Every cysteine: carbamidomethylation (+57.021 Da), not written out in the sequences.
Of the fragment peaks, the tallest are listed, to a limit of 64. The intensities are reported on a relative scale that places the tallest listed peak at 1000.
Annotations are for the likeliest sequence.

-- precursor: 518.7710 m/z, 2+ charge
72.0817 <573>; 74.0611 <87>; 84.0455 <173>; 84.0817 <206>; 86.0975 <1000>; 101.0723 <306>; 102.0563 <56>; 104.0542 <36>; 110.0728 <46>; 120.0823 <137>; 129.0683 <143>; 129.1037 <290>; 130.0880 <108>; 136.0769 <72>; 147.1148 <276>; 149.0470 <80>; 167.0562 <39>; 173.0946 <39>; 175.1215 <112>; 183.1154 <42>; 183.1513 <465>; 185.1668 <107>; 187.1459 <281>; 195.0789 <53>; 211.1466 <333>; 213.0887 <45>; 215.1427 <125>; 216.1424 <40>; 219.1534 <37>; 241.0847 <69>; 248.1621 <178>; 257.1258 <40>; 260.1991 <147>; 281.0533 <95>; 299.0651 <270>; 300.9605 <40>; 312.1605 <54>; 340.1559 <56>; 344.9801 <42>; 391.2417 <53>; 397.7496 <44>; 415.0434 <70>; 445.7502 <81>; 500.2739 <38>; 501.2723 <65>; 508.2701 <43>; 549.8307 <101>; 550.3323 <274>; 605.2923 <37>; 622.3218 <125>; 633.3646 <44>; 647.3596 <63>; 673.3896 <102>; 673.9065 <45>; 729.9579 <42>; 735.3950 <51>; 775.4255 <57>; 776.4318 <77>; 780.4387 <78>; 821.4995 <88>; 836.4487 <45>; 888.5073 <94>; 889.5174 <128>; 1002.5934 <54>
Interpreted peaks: 175.12 y(1) | 508.27 y(3) | 622.32 y(4) | 735.40 y(5) | 836.45 y(6) | 605.29 y(4)-NH3 | 102.06 a(1) | 173.09 a(2) | 74.06 T immonium | 84.05 E-H2O immonium | 86.10 L/I immonium | 120.08 F immonium
Plausible peptides:
#1 EATLNWFR (85%)
Error: +13.2 ppm | Backbone bonds with an ion: 5 of 7 | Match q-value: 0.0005 | Specificity: one end was not made by the enzyme

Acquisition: The sample is from Homo sapiens. The sample: strain: HK-2; material: cells. Proteins were subjected to digestion with trypsin. Recorded with HCD fragmentation (instrument: Q Exactive).